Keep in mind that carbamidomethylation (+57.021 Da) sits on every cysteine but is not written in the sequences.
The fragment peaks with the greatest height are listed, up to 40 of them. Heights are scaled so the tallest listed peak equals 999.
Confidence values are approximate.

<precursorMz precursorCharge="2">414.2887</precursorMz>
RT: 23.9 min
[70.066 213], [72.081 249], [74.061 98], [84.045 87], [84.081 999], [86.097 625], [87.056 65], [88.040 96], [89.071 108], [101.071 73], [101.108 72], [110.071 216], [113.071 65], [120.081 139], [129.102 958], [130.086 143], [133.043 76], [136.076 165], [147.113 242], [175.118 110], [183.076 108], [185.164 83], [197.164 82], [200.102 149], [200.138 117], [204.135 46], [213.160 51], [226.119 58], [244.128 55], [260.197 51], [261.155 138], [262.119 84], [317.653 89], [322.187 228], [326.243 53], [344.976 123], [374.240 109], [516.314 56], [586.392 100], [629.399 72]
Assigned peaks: V immonium 72.081; K-NH3 immonium 84.081; L/I immonium 86.097; N immonium 87.056; a1 101.108; y1-H2O 129.102; y1-NH3 130.086; y1 147.113; y2-NH3 244.128; y2 261.155; internal-IVI 326.243; y3 374.240; y5 586.392
Ranking:
1. KIVILNK: high
Mods: none
Molecular formula: C39H74N10O9
Calculated mass: 826.5640 Da
Error: -1.4 ppm
Bonds covered: 4 of 6
Measured neutral mass: 826.563 Da
Residues the ladder does not order: K1-I2, V3-I4

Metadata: Derived from Nasonia vitripennis. Digest: trypsin. Instrument of acquisition: Q Exactive HF.